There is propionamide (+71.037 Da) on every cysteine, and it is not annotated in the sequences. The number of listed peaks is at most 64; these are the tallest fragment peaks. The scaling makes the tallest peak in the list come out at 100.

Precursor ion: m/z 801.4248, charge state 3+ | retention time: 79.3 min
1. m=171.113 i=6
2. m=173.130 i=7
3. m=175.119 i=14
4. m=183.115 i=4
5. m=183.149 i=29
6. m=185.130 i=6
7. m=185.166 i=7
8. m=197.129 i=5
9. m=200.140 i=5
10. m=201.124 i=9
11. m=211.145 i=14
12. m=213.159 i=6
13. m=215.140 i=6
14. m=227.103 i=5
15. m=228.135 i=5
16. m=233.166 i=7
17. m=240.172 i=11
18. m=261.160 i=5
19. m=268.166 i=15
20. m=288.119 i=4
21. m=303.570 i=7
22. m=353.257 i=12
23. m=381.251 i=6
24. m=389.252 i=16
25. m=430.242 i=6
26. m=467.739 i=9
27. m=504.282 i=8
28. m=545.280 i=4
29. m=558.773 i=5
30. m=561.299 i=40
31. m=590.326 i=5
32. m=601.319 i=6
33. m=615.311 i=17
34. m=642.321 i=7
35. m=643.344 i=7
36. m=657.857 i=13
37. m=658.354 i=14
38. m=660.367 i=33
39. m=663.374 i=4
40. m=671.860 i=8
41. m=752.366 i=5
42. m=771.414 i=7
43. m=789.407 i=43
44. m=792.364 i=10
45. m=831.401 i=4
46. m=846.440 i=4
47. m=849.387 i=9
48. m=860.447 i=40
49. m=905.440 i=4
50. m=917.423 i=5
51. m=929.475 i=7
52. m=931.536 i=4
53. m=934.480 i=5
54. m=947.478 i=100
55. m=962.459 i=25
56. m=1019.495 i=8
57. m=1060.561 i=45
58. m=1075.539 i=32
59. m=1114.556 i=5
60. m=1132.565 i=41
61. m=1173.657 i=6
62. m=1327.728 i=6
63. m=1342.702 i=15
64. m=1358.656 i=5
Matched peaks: none
Proposed peptide: unidentified
Measured neutral mass: 2401.253 Da

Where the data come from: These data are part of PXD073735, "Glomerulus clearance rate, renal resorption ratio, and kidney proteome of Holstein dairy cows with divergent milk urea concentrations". The biological source of the sample is Bos taurus. Sample details: strain: German Holstein; material: kidney cortex and medulla; medium: total mixed ration, 15% crude protein. Digestion of the proteins employed trypsin. Measurements were performed with Q Exactive HF as the instrument.